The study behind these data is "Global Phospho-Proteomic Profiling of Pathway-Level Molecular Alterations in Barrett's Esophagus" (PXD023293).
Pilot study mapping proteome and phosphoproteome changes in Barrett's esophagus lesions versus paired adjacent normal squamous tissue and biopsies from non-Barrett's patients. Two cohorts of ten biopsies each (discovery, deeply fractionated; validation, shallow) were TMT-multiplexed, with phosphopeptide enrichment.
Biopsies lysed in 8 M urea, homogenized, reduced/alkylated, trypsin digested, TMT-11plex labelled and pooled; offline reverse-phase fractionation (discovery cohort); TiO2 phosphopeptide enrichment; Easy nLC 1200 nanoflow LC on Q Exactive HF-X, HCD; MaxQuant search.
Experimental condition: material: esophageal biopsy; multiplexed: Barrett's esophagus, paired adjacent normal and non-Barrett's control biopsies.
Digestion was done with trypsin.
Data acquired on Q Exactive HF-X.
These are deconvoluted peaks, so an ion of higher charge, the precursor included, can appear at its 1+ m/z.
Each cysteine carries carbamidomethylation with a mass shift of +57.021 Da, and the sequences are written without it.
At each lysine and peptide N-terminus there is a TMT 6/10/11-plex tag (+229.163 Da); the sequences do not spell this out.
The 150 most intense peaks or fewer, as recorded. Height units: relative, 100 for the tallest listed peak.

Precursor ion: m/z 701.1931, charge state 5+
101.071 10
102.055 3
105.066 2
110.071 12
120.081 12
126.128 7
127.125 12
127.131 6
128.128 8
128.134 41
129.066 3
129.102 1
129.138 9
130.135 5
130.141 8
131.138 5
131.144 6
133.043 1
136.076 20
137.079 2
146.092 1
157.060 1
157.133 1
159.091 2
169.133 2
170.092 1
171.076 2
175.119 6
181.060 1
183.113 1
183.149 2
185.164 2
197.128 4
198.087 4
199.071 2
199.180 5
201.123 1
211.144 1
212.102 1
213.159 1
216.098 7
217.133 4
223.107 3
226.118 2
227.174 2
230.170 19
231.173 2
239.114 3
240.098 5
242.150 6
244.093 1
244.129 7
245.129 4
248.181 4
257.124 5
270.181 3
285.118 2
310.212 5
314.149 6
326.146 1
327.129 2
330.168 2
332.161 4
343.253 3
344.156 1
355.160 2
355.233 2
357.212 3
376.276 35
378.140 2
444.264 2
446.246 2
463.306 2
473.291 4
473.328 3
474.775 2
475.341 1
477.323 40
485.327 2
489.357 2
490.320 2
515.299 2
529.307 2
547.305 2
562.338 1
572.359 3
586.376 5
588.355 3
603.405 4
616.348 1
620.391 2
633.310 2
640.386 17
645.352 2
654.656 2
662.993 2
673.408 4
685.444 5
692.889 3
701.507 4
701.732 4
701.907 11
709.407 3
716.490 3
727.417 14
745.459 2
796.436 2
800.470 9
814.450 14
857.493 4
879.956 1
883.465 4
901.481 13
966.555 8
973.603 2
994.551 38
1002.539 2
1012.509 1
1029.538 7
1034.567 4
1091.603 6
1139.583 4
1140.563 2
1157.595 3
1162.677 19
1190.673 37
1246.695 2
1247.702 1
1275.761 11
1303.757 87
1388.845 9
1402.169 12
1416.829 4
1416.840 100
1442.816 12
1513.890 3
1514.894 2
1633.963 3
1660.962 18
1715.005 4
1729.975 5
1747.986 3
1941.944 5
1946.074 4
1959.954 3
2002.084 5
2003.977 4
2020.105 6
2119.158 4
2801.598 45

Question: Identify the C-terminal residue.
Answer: Lysine (K).

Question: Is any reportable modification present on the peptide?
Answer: Yes, it carries deamidation on N6.

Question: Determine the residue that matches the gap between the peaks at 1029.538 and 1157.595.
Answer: Subtraction gives 128.057, which matches the residue mass of glutamine (Q) (128.059).

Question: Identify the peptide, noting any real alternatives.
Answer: GSVLVN[Deamidated]GHPVLLPFSQSGVLIQQSSSYTK 99%

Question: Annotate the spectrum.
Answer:
1416.840	b12
1303.757	b11
128.134	reporter
477.323	y2
994.551	b8
1190.673	b10
376.276	y1
136.076	immonium Y
1162.677	a10
230.170	cleaved tag
1660.962	b14
640.386	y3
814.450	y5
727.417	y4
901.481	y6
127.125	reporter
110.071	immonium H
120.081	immonium F
1275.761	a11
101.071	immonium Q
129.138	reporter
1388.845	a12
800.470	b6
128.128	reporter
966.555	a8
130.141	reporter
216.098	int(SQ)
244.129	int(SGV)
1029.538	y7
126.128	reporter
314.149	int(PFS-H2O)
1091.603	b9
127.131	reporter
2020.105	b18
131.144	reporter
242.150	int(IQ)
310.212	int(PVL)
1729.975	b15-H2O
685.444	b5
199.180	int(LL-CO)
130.135	reporter
586.376	b4
257.124	int(QQ)
2002.084	b18-H2O
131.138	reporter
217.133	int(PF-CO)
473.291	b3
857.493	b7
197.128	int(PV)
198.087	int(SQ-H2O)
1139.583	y8-H2O
2119.158	b19
245.129	int(PF)
332.161	int(PFS)
883.465	y6-H2O
709.407	y4-H2O
270.181	int(GVL)
1513.890	b13
1747.986	b15
1157.595	y8
357.212	int(SGVL)
1140.563	y8-NH3
227.174	int(LL)
796.436	y5-H2O
355.233	int(LIQ)
169.133	int(PV-CO)
137.079	immonium Y 13C
1514.894	b13 13C
231.173	cleaved tag 13C
226.118	int(SGV-H2O)
185.164	int(VL-CO)
183.149	int(LP-CO)
1012.509	y7-NH3
344.156	int(QQS)
326.146	int(QQS-H2O)
211.144	int(LP)
213.159	int(VL)

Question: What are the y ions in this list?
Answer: y1, y2, y3, y4, y5, y6, y7 and y8.

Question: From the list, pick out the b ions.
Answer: b3, b4, b5, b6, b7, b8, b9, b10, b11, b12, b13, b14, b15, b18 and b19.